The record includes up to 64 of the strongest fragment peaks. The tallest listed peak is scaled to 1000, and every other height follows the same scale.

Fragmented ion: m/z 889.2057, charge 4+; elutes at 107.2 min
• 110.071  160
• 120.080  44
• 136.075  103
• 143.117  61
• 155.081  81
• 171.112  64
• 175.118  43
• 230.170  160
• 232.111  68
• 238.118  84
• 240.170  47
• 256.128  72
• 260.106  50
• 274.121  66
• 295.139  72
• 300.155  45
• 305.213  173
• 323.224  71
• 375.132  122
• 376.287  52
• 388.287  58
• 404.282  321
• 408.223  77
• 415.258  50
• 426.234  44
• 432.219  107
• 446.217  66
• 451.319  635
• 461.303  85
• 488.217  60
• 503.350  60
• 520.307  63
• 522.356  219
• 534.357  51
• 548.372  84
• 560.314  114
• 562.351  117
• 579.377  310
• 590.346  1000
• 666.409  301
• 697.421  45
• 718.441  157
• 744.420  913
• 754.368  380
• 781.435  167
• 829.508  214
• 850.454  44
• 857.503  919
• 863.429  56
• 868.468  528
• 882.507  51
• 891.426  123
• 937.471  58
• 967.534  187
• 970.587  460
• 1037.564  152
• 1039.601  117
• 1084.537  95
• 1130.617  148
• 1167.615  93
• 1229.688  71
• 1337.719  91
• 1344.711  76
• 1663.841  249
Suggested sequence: (+304.21)-VGEPGILC(+57.02)VDC(+57.02)SEAGPGTLGLEAVSDSGAK(+304.21)
How sure: 0.99
Alternatives: none close
Mods: a TMTpro tag on the N-terminus, carbamidomethylation on C8, carbamidomethylation on C11 and a TMTpro tag on K30 | Theoretical neutral mass: 3552.7937 Da | Explained intensity: 73% | Backbone bonds with an ion: 18 of 29 | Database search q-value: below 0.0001 | Source protein: Filamin-B (Flnb, Q80X90) | Residues: 1148-1177 | Protein's organism: Mus musculus | Measured neutral mass: 3552.794 Da
Peaks accounted for: 451.319 [y1], 522.356 [y2], 579.377 [y3], 666.409 [y4], 781.435 [y5], 868.468 [y6], 967.534 [y7], 1167.615 [y9], 1337.719 [y11], 404.282 [b1], 461.303 [b2], 590.346 [b3], 744.420 [b5], 857.503 [b6], 970.587 [b7], 1130.617 [b8], 1229.688 [b9], 1344.711 [b10], 850.454 [y6-H2O], 376.287 [a1], 562.351 [a3], 829.508 [a6], 143.117 [internal GI-CO], 155.081 [internal PG], 171.112 [internal GI], 232.111 [internal C(+57.02)V-CO], 238.118 [internal PGT-H2O], 256.128 [internal PGT], 260.106 [internal C(+57.02)V], 274.121 [internal LC(+57.02)], 300.155 [internal GLE], 375.132 [internal C(+57.02)VD], 426.234 [internal PGTLG], 488.217 [internal LC(+57.02)VD], 305.213 [intact tag]

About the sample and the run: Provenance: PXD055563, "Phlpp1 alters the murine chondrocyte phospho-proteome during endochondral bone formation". The biological material was derived from Mus musculus. The proteins underwent trypsin digestion. Instrument used: Orbitrap Fusion Lumos.